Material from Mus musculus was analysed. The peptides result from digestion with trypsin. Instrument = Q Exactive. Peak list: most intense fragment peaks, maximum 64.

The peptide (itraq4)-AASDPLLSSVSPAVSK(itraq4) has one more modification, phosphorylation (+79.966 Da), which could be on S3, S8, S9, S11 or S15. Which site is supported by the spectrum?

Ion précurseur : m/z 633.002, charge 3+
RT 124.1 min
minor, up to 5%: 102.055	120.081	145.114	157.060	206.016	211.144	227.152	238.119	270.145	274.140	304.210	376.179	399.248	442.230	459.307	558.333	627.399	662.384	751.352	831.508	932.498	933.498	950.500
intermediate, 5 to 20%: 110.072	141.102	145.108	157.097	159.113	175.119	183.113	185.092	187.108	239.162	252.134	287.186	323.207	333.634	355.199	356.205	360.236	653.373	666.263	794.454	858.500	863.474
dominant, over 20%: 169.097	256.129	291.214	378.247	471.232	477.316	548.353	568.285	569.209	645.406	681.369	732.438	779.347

(itraq4)-AAS(ph)DPLLSSVSPAVSK(itraq4), with S3 as the site. b4 at 569.209, b5 at 666.263 and b6 at 779.347 can be matched with the modification on S3, but not with it on S8. Take b4 at 569.209, b5 at 666.263 and b6 at 779.347: this evidence fits S3 and not S9. The ions b4 at 569.209, y6 at 732.438 and b6 at 779.347 fit S3 and not S11.

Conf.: firm
Ions assigned:
141.102: PA-CO internal
145.108: cleaved tag
157.097: SP-CO internal
159.113: SV-CO internal
169.097: PA internal
185.092: SP internal
187.108: SV internal
211.144: PL internal
238.119: SPA-H2O internal
239.162: y3^2
256.129: SPA internal
274.140: SSV internal
287.186: b2
291.214: y1
323.207: y5^2
355.199: VSPA internal
356.205: b3-H3PO4
360.236: y2-H2O
378.247: y2
459.307: y3-H2O
471.232: b4-H3PO4
477.316: y3
548.353: y4
568.285: b5-H3PO4
569.209: b4
627.399: y5-H2O
645.406: y5
666.263: b5
681.369: b6-H3PO4
732.438: y6
751.352: a6
779.347: b6
794.454: b7-H3PO4
831.508: y7